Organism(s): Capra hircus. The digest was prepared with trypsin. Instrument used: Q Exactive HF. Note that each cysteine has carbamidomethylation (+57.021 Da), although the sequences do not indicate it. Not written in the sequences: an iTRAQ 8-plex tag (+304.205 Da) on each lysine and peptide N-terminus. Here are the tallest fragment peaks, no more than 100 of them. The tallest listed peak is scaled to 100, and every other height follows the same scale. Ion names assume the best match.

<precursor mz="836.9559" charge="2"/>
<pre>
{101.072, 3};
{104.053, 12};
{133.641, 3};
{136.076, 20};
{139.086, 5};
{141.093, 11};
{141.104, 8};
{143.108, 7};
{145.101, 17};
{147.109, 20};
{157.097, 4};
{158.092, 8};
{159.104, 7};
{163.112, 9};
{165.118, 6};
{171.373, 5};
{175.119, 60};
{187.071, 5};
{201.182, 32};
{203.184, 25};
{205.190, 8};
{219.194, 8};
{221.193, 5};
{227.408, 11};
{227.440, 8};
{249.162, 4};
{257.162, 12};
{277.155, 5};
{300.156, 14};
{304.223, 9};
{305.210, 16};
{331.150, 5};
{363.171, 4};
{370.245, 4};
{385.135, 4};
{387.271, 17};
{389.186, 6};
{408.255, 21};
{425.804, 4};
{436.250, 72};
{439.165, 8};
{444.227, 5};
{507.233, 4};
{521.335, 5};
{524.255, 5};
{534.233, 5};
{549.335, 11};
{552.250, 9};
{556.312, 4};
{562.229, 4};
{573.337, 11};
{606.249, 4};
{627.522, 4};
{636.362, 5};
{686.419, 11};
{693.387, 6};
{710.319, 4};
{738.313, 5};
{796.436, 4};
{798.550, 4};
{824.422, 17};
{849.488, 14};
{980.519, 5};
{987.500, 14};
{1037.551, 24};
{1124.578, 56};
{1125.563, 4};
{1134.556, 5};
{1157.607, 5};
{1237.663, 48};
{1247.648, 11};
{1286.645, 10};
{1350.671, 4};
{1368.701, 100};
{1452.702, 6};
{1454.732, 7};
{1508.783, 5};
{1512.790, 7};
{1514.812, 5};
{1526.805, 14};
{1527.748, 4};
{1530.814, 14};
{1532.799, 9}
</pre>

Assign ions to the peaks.
175.119  y1 +R
387.271  y3 +IV
573.337  y5 +GE
686.419  y6 +L
849.488  y7 +Y
980.519  y8 +M
1037.551  y9 +G
1124.578  y10 +S
1237.663  y11 +I
436.250  b1 +M
549.335  b2 +I
636.362  b3 +S
693.387  b4 +G
824.422  b5 +M
987.500  b6 +Y
1157.607  b8 +LG
1286.645  b9 +E
158.092  y1-NH3
257.162  y2-NH3
370.245  y3-NH3
556.312  y5-NH3
408.255  a1
521.335  a2
796.436  a5
187.071  internal GE
249.162  internal YL-CO
277.155  internal YL
300.156  internal LGE
389.186  internal ISGM
439.165  internal SGMY
104.053  immonium M
136.076  immonium Y

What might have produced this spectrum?
MISGMYLGEIVR, near certain

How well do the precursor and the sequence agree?
Theoretical m/z = 836.9570, thus error = -1.3 ppm.